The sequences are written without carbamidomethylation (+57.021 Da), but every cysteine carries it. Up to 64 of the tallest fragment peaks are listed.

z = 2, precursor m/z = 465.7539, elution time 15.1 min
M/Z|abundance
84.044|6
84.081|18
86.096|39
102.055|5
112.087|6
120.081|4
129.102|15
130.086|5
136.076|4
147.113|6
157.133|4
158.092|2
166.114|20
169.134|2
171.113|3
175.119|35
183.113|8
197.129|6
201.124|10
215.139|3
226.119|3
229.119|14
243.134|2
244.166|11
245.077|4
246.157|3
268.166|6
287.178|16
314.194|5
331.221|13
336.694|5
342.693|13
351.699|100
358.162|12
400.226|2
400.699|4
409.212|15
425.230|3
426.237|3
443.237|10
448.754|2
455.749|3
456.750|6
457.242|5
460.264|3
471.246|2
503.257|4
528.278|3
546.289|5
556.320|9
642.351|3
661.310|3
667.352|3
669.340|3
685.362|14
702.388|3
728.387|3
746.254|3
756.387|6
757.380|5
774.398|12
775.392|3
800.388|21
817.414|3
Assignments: 84.044 (E-18 immonium), 86.096 (L/I immonium), 102.055 (E immonium), 112.087 (R-17 immonium), 158.092 (y1-17), 175.119 (y1), 201.124 (a2), 215.139 (int EL-28), 229.119 (b2), 243.134 (int EL), 245.077 (int DE), 287.178 (y4(2+)), 314.194 (y2-17), 331.221 (y2), 342.693 (y5-18(2+)), 351.699 (y5(2+)), 358.162 (b3), 400.699 (y6-17(2+)), 409.212 (y6(2+)), 443.237 (y3-17), 456.750 (p-18(2+)), 457.242 (p-17(2+)), 460.264 (y3), 471.246 (b4), 528.278 (int ELER), 556.320 (y4-17), 685.362 (y5-17), 702.388 (y5), 756.387 (b6), 800.388 (y6-17), 817.414 (y6)
Best match: IDELERR
Confidence: 0.85
Mods: none
Elemental formula: C38H67N13O14
Theoretical neutral mass: 929.4930 Da
Matched intensity: 68%
Bond coverage: 6 of 6
Precursor neutral mass: 929.493 Da
Order not fixed by the main ion series: none

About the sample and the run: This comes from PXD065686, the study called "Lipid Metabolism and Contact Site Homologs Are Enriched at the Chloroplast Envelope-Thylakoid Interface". The sample derives from Lathyrus oleraceus. Sample details: material: chloroplast membrane fraction; extract: sucrose gradient membrane fraction, in-gel tryptic digest. The digesting enzyme was trypsin. The instrument used was Orbitrap Eclipse.